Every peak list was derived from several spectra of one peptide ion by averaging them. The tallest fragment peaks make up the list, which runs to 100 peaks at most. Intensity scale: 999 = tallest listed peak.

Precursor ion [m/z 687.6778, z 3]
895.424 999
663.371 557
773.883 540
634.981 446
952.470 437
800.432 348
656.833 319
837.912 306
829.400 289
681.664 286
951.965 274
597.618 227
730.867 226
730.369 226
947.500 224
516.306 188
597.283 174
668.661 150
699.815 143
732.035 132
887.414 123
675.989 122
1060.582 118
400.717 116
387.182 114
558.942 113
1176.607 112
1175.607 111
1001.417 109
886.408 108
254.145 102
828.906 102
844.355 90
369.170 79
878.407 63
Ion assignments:
y(4) 516.306
y(5) 663.371
y(6) 800.432
y(6)^2+ 400.717
y(7) 947.500
y(8) 1060.582
y(9) 1175.607
y(10)^2+ 656.833
y(11)^2+ 730.369
y(12)^2+ 773.883
y(13)^2+ 837.912
y(14)^2+ 895.424
y(14)^3+ 597.283
y(15)^2+ 951.965
y(15)^3+ 634.981
y(16)^3+ 668.661
b(4) 387.182
b(9) 1001.417
b(12)^2+ 699.815
b(15)^2+ 887.414
y(13)-H2O^2+ 828.906
y(13)-NH3^2+ 829.400
b(3)-H2O 254.145
b(4)-H2O 369.170
b(15)-H2O^2+ 878.407
p-H2O^3+ 681.664
y(14)^3+ iso1 597.618
y(11)^2+ iso1 730.867
y(15)^2+ iso1 952.470
y(9) iso1 1176.607
Best hit: GTIDQSFHDIFHFEVLR
Probability correct: 0.99
PTMs: none; Chemical formula: C95H137N25O27; Theoretical neutral mass: 2060.0116 Da; Intensity explained: 93%; Cleavages seen: 14 of 16; Order not shown by the fragments: E14-V15, L16-R17

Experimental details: Sample origin: Zea mays. Method used for fragmentation: CID.